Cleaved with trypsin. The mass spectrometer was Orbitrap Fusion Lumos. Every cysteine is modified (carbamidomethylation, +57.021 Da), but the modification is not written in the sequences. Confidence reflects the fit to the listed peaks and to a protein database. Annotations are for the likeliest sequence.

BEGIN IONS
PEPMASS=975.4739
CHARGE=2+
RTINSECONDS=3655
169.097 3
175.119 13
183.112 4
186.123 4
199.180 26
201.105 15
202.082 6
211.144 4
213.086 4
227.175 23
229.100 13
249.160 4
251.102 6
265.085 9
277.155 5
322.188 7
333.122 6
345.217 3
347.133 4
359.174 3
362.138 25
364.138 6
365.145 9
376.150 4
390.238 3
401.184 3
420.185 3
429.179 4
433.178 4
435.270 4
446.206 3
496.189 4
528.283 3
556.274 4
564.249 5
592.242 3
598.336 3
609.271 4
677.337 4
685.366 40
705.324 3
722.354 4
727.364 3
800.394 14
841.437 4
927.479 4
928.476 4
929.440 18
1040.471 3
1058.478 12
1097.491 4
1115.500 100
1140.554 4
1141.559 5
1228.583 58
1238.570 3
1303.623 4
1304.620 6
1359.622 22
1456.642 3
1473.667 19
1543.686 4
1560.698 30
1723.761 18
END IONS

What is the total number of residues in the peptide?
Its length is 16 residues.

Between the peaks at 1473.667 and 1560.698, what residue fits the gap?
Subtraction gives 87.031, which matches the residue mass of serine (S) (87.032).

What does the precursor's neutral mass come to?
First m/z − 1.00728, then × 2: 1948.933 Da.

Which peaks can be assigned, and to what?
175.119 y1+, 322.188 y2+, 435.270 y3+, 598.336 y4+, 685.366 y5+, 800.394 y6+, 929.440 y7+, 1058.478 y8+, 1115.500 y9+, 1228.583 y10+, 1359.622 y11+, 1473.667 y12+, 1560.698 y13+, 1723.761 y14+, 227.175 b2+, 390.238 b3+, 722.354 b6+, 1040.471 y8-H2O+, 1097.491 y9-H2O+, 1456.642 y12-NH3+, 705.324 b6-NH3+, 199.180 a2+, 202.082 int. SN, 249.160 int. LY-CO, 251.102 int. YS, 277.155 int. LY, 333.122 int. SNM, 347.133 int. YSN-H2O, 359.174 int. NMI, 365.145 int. YSN, 446.206 int. SNMI, 496.189 int. YSNM

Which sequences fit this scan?
ILYSNMIGEEN[+0.9840]SYLFR - near certain, 99%

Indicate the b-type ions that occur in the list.
b2, b3 and b6.

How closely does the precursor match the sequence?
The theoretical m/z is 975.4693, which gives an error of +4.7 ppm.

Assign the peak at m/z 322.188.
Ion y2+ is the peak at m/z 322.188: the last 2 residues (FR), charge 1+.

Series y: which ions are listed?
y1, y2, y3, y4, y5, y6, y7, y8, y9, y10, y11, y12, y13 and y14.